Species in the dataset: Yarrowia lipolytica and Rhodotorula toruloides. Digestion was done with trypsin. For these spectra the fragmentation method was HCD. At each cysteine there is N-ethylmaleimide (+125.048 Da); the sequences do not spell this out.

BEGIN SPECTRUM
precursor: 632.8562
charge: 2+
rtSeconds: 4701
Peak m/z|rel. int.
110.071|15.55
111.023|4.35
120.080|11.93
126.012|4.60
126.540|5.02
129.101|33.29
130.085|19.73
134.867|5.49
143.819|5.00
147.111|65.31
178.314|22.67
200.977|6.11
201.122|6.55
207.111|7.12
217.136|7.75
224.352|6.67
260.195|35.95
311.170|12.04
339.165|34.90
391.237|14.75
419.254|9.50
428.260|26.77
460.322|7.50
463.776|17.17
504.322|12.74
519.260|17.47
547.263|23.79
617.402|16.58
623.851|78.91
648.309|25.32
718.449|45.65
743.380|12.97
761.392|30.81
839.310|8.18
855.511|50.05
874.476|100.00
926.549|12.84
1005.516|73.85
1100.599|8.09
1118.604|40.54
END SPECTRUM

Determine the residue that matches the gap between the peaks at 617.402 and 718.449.
The separation is 101.047, consistent with threonine (T) at residue mass 101.048.

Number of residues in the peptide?
It has 11 residues.

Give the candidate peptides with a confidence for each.
[Gln->pyro-Glu]-QNLAHTILMLK, secure, 99%

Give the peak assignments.
110.071 = Imm-H | 129.101 = y1-H2O+ | 130.085 = y1-NH3+ | 147.111 = y1+ | 260.195 = y2+ | 311.170 = a3+ | 339.165 = b3+ | 391.237 = y3+ | 419.254 = y7-H2O++ | 428.260 = y7++ | 463.776 = y8++ | 504.322 = y4+ | 547.263 = b5+ | 617.402 = y5+ | 623.851 = p-H2O++ | 648.309 = b6+ | 718.449 = y6+ | 743.380 = b7-H2O+ | 761.392 = b7+ | 855.511 = y7+ | 874.476 = b8+ | 926.549 = y8+ | 1005.516 = b9+ | 1100.599 = b10-H2O+ | 1118.604 = b10+

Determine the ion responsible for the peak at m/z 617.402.
The annotation at m/z 617.402 is y5+, which stands for the last 5 residues (ILMLK), charge 1+.

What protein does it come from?
RNA helicase (FGENESH: predicted gene_10.263, A0A0K3CM74, Rhodotorula toruloides), residues 927 to 937 (other genes whose proteins hold it: 2).